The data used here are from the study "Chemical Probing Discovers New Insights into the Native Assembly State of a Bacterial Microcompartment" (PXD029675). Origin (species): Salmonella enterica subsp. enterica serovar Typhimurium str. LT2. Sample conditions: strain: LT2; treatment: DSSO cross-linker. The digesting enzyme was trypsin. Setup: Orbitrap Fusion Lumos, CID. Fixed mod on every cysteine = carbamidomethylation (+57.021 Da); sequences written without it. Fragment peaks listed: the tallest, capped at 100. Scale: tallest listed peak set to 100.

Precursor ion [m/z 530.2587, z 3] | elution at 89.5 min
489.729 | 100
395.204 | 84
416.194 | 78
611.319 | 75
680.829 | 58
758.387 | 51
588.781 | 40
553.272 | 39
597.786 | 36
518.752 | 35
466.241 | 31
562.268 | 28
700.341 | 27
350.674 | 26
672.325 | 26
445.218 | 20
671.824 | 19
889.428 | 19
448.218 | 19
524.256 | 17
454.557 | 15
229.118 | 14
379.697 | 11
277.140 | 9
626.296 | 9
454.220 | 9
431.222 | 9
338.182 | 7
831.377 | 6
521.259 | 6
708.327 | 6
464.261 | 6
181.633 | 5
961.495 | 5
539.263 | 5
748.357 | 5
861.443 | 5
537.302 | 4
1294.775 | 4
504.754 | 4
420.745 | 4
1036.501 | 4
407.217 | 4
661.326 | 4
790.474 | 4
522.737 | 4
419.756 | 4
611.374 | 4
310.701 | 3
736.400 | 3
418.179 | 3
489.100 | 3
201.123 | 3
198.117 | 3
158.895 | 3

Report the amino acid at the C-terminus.
R = arginine.

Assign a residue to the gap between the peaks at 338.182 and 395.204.
Difference 57.022, in line with glycine (G) (residue mass 57.021).

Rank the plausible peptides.
LDPWVFMFSAGYR - high

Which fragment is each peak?
489.729	y8++
395.204	y3
416.194	y7++
611.319	b5
680.829	y11++
758.387	b6
553.272	y5
466.241	y4
700.341	y6
350.674	y6++
672.325	y11-H2O++ 13C
671.824	y11-H2O++
889.428	b7
524.256	precursor-H2O+++
229.118	b2
277.140	y5++
454.220	y11+++
338.182	y2
831.377	y7
539.263	y9++
1036.501	b8
201.123	a2